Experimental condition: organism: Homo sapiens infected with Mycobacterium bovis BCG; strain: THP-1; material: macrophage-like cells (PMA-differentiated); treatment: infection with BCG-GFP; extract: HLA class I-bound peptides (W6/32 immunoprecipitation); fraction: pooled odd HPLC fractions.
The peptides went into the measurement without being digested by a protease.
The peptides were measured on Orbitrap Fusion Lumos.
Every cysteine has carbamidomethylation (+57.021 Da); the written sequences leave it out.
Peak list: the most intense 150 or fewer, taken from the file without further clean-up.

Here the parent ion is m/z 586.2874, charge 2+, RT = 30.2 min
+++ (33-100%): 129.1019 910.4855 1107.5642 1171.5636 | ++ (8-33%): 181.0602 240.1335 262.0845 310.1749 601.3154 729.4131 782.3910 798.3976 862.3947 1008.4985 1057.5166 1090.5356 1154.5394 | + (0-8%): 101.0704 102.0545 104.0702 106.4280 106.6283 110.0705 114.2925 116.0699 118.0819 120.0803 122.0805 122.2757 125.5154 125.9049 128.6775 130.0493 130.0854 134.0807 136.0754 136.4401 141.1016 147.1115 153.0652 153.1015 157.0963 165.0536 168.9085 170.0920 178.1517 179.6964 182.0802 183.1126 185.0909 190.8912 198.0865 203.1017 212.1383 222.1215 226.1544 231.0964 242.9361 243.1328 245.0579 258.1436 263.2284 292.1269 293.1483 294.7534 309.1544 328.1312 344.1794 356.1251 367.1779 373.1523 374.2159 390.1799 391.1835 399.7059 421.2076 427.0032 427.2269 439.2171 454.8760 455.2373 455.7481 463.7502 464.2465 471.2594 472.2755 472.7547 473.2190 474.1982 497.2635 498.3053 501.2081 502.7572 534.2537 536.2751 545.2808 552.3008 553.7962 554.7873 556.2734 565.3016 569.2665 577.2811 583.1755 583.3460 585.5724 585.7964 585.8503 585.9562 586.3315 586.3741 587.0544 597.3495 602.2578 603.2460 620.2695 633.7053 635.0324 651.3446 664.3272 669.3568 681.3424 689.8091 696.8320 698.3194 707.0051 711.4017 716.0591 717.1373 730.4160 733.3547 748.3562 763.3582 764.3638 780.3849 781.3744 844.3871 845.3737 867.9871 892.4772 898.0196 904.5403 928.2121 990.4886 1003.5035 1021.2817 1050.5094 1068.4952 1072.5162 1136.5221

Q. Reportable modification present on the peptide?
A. Yes, record oxidation on M2.

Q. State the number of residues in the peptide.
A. The peptide has 9 residues.

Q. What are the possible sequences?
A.
* NM[Oxidation]KTELEKY [0.99]

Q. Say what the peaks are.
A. Imm-E 102.0545; Imm-Y 136.0754; y1 182.0802; b2-CH4SO 198.0865; b2-NH3 245.0579; b2 262.0845; y2-NH3 293.1483; y2 310.1749; internal TEL 344.1794; b6++ 367.1779; b3-NH3 373.1523; b3 390.1799; b3 iso1 391.1835; y3-H2O 421.2076; b4-CH4SO 427.2269; y3 439.2171; y7++ 455.7481; internal KTEL 472.2755; b4-H2O 473.2190; b4-NH3 474.1982; y4 552.3008; b5-CH4SO 556.2734; p-H2O++ 577.2811; b5-H2O 602.2578; b5-NH3 603.2460; b5 620.2695; b6-CH4SO 669.3568; y5 681.3424; b6 733.3547; y6 782.3910; b7-CH4SO 798.3976; b7-H2O 844.3871; b7-NH3 845.3737; b7 862.3947; y7-H2O 892.4772; y7 910.4855; b8 990.4886; y8 1057.5166; p 1171.5636